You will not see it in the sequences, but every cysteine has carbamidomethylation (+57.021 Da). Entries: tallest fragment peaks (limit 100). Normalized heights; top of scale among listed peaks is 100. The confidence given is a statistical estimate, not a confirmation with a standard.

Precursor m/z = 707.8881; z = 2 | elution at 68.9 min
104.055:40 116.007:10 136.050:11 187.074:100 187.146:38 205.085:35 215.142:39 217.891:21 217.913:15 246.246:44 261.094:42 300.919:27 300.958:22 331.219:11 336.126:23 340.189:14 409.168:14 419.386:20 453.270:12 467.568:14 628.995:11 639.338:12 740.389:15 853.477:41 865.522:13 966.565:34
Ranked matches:
#1 TLLADPELLLMEG, probability 0.99
PTMs: none | Molecular formula: C63H107N13O21S | Precursor error: +13.5 ppm | Share of listed intensity explained: 62% | Bond coverage: 6 of 12 | Protein: Dihydrolipoamide acetyltransferase component of pyruvate dehydrogenase complex (RAK27_16750, A0AAW9K7Y3) | Organism: Carnobacterium maltaromaticum | Neutral mass: 1413.762 Da
Marked peaks:
205.085 → y2
336.126 → y3
215.142 → b2
740.389 → b7
853.477 → b8
966.565 → b9
187.074 → y2-H2O
187.146 → a2
261.094 → internal ME
340.189 → internal PEL
104.055 → immonium M

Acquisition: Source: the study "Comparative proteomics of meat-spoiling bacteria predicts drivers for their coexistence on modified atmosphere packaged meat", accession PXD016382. Experimental condition: material: bacterial cells; medium: meat simulation medium; time: exponential growth phase. Proteins were cut into peptides with trypsin. The fragmentation method was HCD, and the measurements were made on Q Exactive HF-X.